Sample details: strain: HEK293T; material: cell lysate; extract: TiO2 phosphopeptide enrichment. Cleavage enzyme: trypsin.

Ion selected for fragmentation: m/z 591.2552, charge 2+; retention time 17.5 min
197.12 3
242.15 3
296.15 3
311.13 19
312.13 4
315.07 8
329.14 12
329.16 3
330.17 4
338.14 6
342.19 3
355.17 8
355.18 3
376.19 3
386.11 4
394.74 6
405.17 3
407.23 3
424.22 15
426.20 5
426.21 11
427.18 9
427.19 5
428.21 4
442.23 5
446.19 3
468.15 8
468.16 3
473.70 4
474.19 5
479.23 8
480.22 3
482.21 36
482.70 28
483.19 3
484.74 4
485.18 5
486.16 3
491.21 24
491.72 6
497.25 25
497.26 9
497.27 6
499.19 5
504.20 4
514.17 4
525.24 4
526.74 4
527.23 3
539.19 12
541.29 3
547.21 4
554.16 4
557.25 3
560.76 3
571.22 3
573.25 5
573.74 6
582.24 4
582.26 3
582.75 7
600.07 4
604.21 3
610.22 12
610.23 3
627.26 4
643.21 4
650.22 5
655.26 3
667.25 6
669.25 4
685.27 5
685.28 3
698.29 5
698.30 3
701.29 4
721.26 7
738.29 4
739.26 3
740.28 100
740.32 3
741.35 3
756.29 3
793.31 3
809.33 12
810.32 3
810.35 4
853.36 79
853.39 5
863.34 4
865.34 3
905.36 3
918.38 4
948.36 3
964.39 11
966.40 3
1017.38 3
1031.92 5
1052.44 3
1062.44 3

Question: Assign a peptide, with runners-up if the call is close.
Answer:
  EAQLY[Phospho]AAQAH - confident

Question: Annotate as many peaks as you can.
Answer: y3 = 355.17; y4 = 426.21; y5 = 497.25; y6 = 740.28; y7 = 853.36; y7++ = 427.18; y8++ = 491.21; y9 = 1052.44; y9++ = 526.74; b3 = 329.14; b4 = 442.23; b5 = 685.27; b6 = 756.29; y3-NH3 = 338.14; y5-NH3 = 480.22; y8-NH3 = 964.39; y8-NH3++ = 482.70; b3-H2O = 311.13; b4-H2O = 424.22; b5-H2O = 667.25; b6-H2O = 738.29; b6-NH3 = 739.26; b7-H2O = 809.33; b7-NH3 = 810.32; precursor-H2O++ = 582.26; precursor-NH3++ = 582.75; internal Y[Phospho]A = 315.07; internal Y[Phospho]AA = 386.11; internal QLY[Phospho] = 485.18; internal LY[Phospho]AA = 499.19; internal Y[Phospho]AAQ = 514.17

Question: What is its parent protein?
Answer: Nuclear autoantigenic sperm protein (NASP, P49321), residues 536 to 545.